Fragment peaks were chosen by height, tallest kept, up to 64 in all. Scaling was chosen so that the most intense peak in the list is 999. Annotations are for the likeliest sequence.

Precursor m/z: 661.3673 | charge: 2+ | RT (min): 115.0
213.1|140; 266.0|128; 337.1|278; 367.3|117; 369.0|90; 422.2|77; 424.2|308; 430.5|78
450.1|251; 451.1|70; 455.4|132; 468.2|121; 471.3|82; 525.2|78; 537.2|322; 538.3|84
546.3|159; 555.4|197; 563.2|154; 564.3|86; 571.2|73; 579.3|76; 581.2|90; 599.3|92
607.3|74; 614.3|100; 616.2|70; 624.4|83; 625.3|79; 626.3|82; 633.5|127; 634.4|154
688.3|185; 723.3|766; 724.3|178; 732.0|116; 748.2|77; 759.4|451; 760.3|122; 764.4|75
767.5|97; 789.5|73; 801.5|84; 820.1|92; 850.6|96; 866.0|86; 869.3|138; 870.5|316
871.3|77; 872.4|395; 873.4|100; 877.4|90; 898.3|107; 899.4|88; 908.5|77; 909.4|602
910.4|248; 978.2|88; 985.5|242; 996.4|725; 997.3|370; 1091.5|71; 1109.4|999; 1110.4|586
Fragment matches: 213.1 = b2, 367.3 = y3, 424.2 = y4, 455.4 = y8 2+, 537.2 = y5, 538.3 = y5 13C, 555.4 = y10 2+, 571.2 = a5, 599.3 = b5, 723.3 = y7, 724.3 = y7 13C, 898.3 = b8, 909.4 = y8, 910.4 = y8 13C, 996.4 = y9, 997.3 = y9 13C, 1091.5 = y10-H2O, 1109.4 = y10, 1110.4 = y10 13C
Best candidate: LVLSWADLGPDK[Label:13C(6)15N(2)] [99%]
Modifications: a heavy SILAC label on K12; Chemical formula: C55[13C]6H96N12[15N]2O18; Monoisotopic mass: 1320.7169 Da; Error: +2.4 ppm; Intensity explained: 52%; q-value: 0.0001; Protein match: PX domain-containing protein kinase-like protein (PXK, Q7Z7A4); Taxon: Homo sapiens; Precursor neutral mass: 1320.720 Da; Order not fixed by the main ion series: L1-V2, A6-D7, P10-K12

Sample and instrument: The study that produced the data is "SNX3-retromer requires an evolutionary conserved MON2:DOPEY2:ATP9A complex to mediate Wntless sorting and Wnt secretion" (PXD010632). The sample was prepared from Homo sapiens. Experimental condition: strain: RPE-1; material: cell lysate; extract: GFP nanotrap immunoprecipitation; silac channels: GFP (light), GFP-SNX3 (medium), GFP-SNX12 (heavy). The protein sample was treated with trypsin for digestion. Mass spectrometer LTQ Orbitrap Velos, fragmentation CID. Fragments were measured at unit resolution, so match them within 0.5 m/z.